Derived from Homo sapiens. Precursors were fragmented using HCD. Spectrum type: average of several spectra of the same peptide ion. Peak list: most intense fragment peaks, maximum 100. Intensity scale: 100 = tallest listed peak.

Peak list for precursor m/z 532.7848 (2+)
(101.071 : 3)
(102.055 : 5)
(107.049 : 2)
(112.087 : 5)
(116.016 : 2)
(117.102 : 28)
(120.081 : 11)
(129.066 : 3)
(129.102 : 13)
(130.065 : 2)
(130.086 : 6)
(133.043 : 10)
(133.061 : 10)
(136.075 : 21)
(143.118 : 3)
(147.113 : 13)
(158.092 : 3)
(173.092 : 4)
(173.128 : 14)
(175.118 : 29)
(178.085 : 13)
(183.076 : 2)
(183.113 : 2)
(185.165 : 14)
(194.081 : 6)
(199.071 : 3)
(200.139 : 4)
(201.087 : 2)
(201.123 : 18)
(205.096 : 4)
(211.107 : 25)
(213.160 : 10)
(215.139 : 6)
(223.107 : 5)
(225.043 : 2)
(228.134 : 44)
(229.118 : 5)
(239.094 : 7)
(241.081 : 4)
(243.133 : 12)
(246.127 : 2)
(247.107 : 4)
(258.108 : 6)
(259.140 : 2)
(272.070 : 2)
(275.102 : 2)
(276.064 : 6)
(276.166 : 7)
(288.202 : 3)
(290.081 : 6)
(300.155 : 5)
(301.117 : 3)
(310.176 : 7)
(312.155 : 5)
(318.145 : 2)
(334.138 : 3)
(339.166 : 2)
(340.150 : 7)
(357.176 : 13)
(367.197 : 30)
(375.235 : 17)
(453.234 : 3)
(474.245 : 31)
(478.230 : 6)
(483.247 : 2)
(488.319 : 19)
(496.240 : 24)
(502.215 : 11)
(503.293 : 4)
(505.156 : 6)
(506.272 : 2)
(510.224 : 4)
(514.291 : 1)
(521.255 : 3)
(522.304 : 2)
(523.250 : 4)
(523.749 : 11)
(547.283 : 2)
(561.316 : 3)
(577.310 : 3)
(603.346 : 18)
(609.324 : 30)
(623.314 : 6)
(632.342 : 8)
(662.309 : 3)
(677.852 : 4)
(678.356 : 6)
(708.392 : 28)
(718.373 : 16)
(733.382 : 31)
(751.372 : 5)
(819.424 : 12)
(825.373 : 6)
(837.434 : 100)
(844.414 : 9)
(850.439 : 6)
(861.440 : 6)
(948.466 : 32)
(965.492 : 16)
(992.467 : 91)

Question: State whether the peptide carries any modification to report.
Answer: Negative.

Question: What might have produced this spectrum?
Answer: VQEVLEGYK, 99%

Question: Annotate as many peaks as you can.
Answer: immonium Q (101.071), immonium E (102.055), y1-H2O+ (129.102), y1-NH3+ (130.086), immonium Y (136.075), y1+ (147.113), internal-VL-CO (185.165), a2+ (200.139), internal-EV-CO (201.123), b2-NH3+ (211.107), internal-VL (213.160), internal-LE-CO (215.139), b2+ (228.134), internal-EV (229.118), internal-LE (243.133), internal-QE (258.108), internal-LEG (300.155), y2+ (310.176), b3-H2O+ (339.166), b3-NH3+ (340.150), b3+ (357.176), y3+ (367.197), y8-H2O++ (474.245), y4-H2O+ (478.230), y8++ (483.247), y4+ (496.240), y5+ (609.324), y6+ (708.392), y7-H2O+ (819.424), y7+ (837.434), y8-NH3+ (948.466), y8+ (965.492)

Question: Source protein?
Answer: Keratin, type II cuticular Hb3 (KRT83, P78385), residues 188 to 196; the same sequence is also encoded elsewhere (other genes: 4).

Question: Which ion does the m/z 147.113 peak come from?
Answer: At m/z 147.113: y1+, corresponding to the last residue (K), charge 1+.

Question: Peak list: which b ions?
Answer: b2 and b3.

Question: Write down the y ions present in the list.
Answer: y1, y2, y3, y4, y5, y6, y7 and y8.